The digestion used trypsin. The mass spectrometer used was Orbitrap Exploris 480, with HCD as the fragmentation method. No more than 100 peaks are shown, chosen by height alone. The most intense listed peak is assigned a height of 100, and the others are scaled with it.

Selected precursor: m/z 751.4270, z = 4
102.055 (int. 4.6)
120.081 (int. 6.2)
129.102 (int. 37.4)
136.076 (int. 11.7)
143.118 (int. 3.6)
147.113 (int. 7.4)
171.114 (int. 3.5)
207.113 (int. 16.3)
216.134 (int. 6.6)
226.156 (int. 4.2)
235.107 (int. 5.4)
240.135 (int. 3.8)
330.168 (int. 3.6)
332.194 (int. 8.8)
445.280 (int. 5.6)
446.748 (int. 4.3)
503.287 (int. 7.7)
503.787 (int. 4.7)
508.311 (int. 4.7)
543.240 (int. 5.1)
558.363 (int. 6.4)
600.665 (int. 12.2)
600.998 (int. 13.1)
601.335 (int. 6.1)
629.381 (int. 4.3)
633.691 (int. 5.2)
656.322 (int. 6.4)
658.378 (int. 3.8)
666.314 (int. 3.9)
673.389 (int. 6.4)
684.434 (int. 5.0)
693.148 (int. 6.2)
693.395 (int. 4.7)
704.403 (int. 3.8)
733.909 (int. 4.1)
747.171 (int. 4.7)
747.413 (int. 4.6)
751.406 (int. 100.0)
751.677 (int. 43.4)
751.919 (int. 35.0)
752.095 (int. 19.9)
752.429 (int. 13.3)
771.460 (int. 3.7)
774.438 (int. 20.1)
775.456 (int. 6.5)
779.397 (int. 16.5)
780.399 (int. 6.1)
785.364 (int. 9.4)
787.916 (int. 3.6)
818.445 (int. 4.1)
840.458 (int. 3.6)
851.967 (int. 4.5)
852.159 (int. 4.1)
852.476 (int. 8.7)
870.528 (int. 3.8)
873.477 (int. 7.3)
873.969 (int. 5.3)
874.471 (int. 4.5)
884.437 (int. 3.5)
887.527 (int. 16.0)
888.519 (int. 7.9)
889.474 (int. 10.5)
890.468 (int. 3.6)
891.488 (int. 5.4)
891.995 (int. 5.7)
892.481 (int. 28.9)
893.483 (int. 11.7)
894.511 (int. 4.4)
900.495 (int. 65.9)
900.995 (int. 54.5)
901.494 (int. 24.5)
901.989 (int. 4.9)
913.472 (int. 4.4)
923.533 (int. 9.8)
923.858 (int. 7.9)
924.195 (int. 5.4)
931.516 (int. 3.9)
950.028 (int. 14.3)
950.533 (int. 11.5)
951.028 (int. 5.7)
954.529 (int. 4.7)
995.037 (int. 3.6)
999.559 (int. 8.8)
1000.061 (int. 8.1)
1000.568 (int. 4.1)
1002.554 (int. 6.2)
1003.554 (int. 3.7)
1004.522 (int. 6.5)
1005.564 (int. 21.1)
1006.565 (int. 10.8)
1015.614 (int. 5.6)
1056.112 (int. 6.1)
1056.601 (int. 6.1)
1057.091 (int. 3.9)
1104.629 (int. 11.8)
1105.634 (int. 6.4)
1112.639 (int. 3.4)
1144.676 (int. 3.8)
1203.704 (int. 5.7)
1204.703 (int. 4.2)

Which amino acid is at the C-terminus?
K (lysine).

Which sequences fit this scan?
AYSKTDIILVVPKDSDIEKLTDIIGQK, high

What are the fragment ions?
imm E 102.055, y1-H2O 129.102, imm Y 136.076, internal IG-CO 143.118, y1 147.113, internal IG 171.114, a2 207.113, internal SK 216.134, internal PK 226.156, b2 235.107, internal TDI 330.168, y3 332.194, y4 445.280, b8²⁺ 446.748, b9²⁺ 503.287, b9²⁺ 13C 503.787, y9²⁺ 508.311, internal PKDSD 543.240, y5 558.363, y16³⁺ 600.665, y16³⁺ 13C 600.998, y16³⁺ 13C2 601.335, y11²⁺ 629.381, y17³⁺ 633.691, b6 666.314, y6 673.389, y19³⁺ 704.403, p-NH3⁴⁺ 747.171, a7 751.406, y7 774.438, b7 779.397, b7 13C 780.399, y14²⁺ 787.916, y15²⁺ 851.967, y15²⁺ 13C 852.476, b16²⁺ 873.477, y8 887.527, y16-H2O²⁺ 891.488, y16-H2O²⁺ 13C 891.995, b8 892.481, b8 13C 893.483, y24³⁺ 894.511, y16²⁺ 900.495, y16²⁺ 13C 900.995, y16²⁺ 13C2 901.494, y16²⁺ 13C3 901.989, y25³⁺ 923.533, y17²⁺ 950.028, y17²⁺ 13C 950.533, y17²⁺ 13C2 951.028, y18²⁺ 999.559, y18²⁺ 13C 1000.061, y18²⁺ 13C2 1000.568, b9 1005.564, b9 13C 1006.565, y9 1015.614, y19²⁺ 1056.112, b10 1104.629, b10 13C 1105.634, y20²⁺ 1112.639, y10 1144.676, b11 1203.704, b11 13C 1204.703

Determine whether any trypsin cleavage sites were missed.
The chain stayed uncut after K4, K13 and K19, which makes 3.